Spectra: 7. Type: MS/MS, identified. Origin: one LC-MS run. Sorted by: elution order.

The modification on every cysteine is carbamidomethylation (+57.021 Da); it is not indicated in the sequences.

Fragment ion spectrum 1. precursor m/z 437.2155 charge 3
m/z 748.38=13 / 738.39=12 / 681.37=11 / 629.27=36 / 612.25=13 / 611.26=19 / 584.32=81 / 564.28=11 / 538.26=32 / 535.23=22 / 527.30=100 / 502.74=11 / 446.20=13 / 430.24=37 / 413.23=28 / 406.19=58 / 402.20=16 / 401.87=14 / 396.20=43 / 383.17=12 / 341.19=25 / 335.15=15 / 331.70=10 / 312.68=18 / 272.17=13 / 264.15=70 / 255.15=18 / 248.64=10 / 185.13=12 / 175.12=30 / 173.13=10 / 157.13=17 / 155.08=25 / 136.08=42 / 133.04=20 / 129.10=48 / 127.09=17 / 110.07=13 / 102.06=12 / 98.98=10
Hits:
1. CKEGPGPGPGTPR, 0.99
Error: +0.2 ppm
Peak identities:
102.06  imm E
127.09  internal GP-CO
133.04  a1
155.08  internal GP
175.12  y1
255.15  y2-NH3
264.15  y5 2+
272.17  y2
341.19  y7 2+
383.17  b8-H2O 2+
430.24  y4
527.30  y5
584.32  y6
611.26  b6-H2O
612.25  b6-NH3
629.27  b6
681.37  y7
738.39  y8

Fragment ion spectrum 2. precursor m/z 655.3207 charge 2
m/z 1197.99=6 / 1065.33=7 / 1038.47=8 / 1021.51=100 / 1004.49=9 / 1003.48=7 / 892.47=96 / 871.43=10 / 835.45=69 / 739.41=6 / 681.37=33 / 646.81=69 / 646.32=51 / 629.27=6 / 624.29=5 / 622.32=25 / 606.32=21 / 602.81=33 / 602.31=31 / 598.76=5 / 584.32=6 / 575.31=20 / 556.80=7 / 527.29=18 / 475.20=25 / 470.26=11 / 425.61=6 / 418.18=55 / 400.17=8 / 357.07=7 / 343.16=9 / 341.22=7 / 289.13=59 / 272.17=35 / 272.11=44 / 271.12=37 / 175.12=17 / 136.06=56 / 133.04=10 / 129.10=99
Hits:
1. CKEGPGPGPGTPR, 0.99
Error: +1.8 ppm
Peak identities:
133.04  a1
175.12  y1
271.12  b2-H2O
272.11  b2-NH3
272.17  y2
289.13  b2
400.17  b3-H2O
418.18  b3
475.20  b4
527.29  y5
575.31  y12 2+
584.32  y6
629.27  b6
646.32  precursor-H2O 2+
646.81  precursor-NH3 2+
681.37  y7
835.45  y9
892.47  y10
1003.48  y11-H2O
1004.49  y11-NH3
1021.51  y11
1038.47  b11

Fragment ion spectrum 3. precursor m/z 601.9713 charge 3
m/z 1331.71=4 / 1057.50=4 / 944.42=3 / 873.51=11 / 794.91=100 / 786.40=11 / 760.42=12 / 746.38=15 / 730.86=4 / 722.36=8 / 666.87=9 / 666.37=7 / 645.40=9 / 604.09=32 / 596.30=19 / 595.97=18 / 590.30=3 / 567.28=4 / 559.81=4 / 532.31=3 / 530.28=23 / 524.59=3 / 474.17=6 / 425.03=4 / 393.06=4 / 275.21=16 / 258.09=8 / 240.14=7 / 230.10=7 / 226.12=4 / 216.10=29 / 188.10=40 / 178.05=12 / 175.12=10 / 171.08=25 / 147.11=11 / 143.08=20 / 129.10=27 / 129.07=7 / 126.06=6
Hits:
1. NTPCSENKLDIQEKK, 0.99
Error: +4.9 ppm
Peak identities:
129.10  y1-H2O
147.11  y1
188.10  a2
216.10  b2
230.10  internal PC-CO
258.09  internal PC
275.21  y2
474.17  internal PCSE
530.28  y13 3+
532.31  y4
595.97  precursor-H2O 3+
596.30  precursor-NH3 3+
645.40  y5
666.37  y11 2+
666.87  y11 2+ isotope
746.38  y12 2+
760.42  y6
786.40  y13-NH3 2+
794.91  y13 2+
873.51  y7
1331.71  y11

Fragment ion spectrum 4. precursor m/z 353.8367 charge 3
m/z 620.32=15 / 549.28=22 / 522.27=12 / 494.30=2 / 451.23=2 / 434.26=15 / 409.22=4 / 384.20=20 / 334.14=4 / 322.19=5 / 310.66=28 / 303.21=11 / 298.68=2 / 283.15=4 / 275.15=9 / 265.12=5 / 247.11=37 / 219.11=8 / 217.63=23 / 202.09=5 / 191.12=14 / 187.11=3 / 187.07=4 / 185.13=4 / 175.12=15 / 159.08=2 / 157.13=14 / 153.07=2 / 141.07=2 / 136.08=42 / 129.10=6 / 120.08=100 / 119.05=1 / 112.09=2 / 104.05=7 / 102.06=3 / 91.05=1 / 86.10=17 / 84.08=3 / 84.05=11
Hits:
1. EYFADMKR, 0.99
Error: +2.6 ppm
Peak identities:
84.05  imm E-H2O
84.08  imm K-NH3
102.06  a1
104.05  imm M
112.09  imm R-NH3
120.08  imm F
136.08  imm Y
159.08  internal AD-CO
175.12  y1
187.07  internal AD
191.12  internal FA-CO
217.63  y3 2+
219.11  internal FA
265.12  a2
275.15  y4 2+
303.21  y2
310.66  y5 2+
334.14  internal FAD
384.20  y6 2+
434.26  y3
549.28  y4
620.32  y5

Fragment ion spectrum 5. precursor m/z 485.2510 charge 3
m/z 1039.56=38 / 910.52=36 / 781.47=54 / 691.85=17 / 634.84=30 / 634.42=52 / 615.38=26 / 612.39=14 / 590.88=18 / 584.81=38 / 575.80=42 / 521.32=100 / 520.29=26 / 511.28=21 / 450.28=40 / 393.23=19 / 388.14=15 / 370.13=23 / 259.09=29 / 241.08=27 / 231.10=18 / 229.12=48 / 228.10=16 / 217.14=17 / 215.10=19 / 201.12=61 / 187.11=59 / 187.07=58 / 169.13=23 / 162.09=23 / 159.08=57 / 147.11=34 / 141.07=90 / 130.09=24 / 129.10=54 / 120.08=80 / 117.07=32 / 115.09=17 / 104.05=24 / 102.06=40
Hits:
1. ADVEEEFLAFRK, 0.99
Error: +4.3 ppm
Peak identities:
102.06  imm E
120.08  imm F
129.10  y1-H2O
130.09  y1-NH3
147.11  y1
159.08  a2
187.07  b2
187.11  internal DV-CO
201.12  internal VE-CO
215.10  internal DV
229.12  internal VE
231.10  internal EE-CO
241.08  internal EE-H2O
259.09  internal EE
370.13  internal EEE-H2O
388.14  internal EEE
450.28  y3
511.28  y8-H2O 2+
520.29  y8 2+
521.32  y4
575.80  y9-H2O 2+
584.81  y9 2+
691.85  y11 2+
781.47  y6
910.52  y7
1039.56  y8

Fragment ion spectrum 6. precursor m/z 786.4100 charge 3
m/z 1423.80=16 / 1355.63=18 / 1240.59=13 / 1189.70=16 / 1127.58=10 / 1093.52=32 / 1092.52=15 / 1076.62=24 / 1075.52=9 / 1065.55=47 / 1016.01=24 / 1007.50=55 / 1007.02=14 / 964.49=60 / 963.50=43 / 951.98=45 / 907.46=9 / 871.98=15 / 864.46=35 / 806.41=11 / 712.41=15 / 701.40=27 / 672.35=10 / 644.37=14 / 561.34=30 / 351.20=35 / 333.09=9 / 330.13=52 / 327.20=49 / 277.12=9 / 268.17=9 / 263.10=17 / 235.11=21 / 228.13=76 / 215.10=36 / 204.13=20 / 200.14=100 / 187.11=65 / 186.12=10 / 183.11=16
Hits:
1. NLVQCGDFPHLLVYGPSGAGKK, 0.90
Error: +3.6 ppm
Peak identities:
186.12  internal GK
200.14  a2
228.13  b2
263.10  internal DF
327.20  b3
333.09  internal CGD
351.20  y8 2+
644.37  y7
701.40  y8
712.41  y14 2+
864.46  y9
871.98  y17 2+
951.98  y18 2+
1007.02  y19-H2O 2+
1007.50  y19-NH3 2+
1016.01  y19 2+
1065.55  y20 2+
1076.62  y11
1189.70  y12
1423.80  y14

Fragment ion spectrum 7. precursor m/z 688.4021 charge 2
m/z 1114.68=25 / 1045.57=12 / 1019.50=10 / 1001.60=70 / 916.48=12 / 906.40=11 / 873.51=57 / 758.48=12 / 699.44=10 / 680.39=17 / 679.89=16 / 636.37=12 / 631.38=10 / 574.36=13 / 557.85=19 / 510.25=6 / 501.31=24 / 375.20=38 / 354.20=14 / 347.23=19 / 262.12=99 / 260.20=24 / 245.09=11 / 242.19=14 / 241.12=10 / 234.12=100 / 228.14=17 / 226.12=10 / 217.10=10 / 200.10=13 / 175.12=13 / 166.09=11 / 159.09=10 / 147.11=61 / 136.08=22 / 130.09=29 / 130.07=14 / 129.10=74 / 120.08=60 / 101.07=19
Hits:
1. NFIKDALNISIK, 0.99
Error: +1.8 ppm
Peak identities:
120.08  imm F
129.10  y1-H2O
130.09  y1-NH3
147.11  y1
228.14  internal LN
234.12  a2
242.19  y2-H2O
245.09  b2-NH3
260.20  y2
262.12  b2
347.23  y3
375.20  b3
501.31  y9 2+
557.85  y10 2+
574.36  y5
631.38  y11 2+
679.89  precursor-NH3 2+
680.39  precursor-NH3 2+ isotope
758.48  y7
873.51  y8
916.48  b8
1001.60  y9
1114.68  y10

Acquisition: Sample species: Homo sapiens. Protein digestion was performed with trypsin. The fragmentation method was HCD.